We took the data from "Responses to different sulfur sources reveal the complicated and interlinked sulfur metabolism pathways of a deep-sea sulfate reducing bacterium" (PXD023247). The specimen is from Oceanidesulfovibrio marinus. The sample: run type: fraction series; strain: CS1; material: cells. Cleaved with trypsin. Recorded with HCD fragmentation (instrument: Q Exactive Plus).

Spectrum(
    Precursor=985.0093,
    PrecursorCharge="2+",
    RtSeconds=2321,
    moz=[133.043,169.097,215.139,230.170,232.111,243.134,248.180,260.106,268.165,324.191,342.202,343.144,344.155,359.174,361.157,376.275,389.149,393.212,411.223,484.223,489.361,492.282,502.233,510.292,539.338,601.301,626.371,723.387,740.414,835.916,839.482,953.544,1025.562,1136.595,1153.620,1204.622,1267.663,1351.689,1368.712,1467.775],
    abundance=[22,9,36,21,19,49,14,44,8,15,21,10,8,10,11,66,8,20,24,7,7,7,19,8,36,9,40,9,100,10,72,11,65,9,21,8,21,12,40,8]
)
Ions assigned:
133.043: imm. C(cam)
215.139: a(2)
230.170: cleaved tag
232.111: internal VC(+57.02)-CO
243.134: b(2)
260.106: internal VC(+57.02)
324.191: b(3)-H2O
342.202: b(3)
343.144: internal C(+57.02)VT-H2O
344.155: internal TNQ
359.174: internal VC(+57.02)V
361.157: internal C(+57.02)VT
376.275: y(1)
484.223: b(4)-H2O
502.233: b(4)
539.338: y(2)
601.301: b(5)
626.371: y(3)
723.387: y(4)-NH3
740.414: y(4)
839.482: y(5)
1025.562: y(6)
1136.595: y(7)-NH3
1153.620: y(7)
1267.663: y(8)
1351.689: y(9)-NH3
1368.712: y(9)
1467.775: y(10)
Best match: EIVC(+57.02)VTNQWVNSYK(+229.16)
Certainty: secure
Modifications: carbamidomethylation on C4 and a TMT 6/10/11-plex tag on K14
Molecular formula: C85[13C]4H138N21[15N]O26S
Calculated monoisotopic mass: 1967.9978 Da
Mass error: +3.2 ppm
Bond coverage: 12 of 13
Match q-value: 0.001
From protein: Glutamine synthetase (DQK91_03950, A0A6P1ZJN8)
Residues: 285-298
Precursor neutral mass: 1968.004 Da
Order taken from the database: E1-I2